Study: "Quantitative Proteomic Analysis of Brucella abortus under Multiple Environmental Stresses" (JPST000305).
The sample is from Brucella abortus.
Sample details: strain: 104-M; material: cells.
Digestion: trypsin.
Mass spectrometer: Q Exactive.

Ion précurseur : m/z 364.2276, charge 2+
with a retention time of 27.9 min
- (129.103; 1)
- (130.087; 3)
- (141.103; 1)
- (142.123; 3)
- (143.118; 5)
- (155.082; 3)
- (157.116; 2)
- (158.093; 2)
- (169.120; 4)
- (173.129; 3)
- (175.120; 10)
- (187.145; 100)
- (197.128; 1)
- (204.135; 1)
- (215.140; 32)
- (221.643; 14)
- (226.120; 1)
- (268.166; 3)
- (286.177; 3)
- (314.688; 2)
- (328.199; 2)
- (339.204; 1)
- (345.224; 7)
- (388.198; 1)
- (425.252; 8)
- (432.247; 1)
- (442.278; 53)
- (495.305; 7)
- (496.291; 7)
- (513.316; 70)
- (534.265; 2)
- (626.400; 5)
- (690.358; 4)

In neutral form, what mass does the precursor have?
It comes to 726.441 Da, via (m/z − 1.00728) × 2.

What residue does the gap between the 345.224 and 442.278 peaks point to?
The interval measures 97.054 and matches proline (P), residue mass 97.053.

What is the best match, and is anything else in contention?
{"TLAPGLR": "99%"}

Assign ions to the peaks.
187.15: a2
513.32: y5
442.28: y4
215.14: b2
221.64: y4^2
175.12: y1
425.25: y4-NH3
345.22: y3
496.29: y5-NH3
626.40: y6
155.08: internal PG
268.17: b3-H2O
286.18: b3
158.09: y1-NH3
328.20: y3-NH3
226.12: internal APG
197.13: b2-H2O
339.20: internal LAPG

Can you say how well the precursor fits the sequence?
m/z (calc) = 364.2267; error = +2.5 ppm.

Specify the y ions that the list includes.
y1, y3, y4, y5 and y6.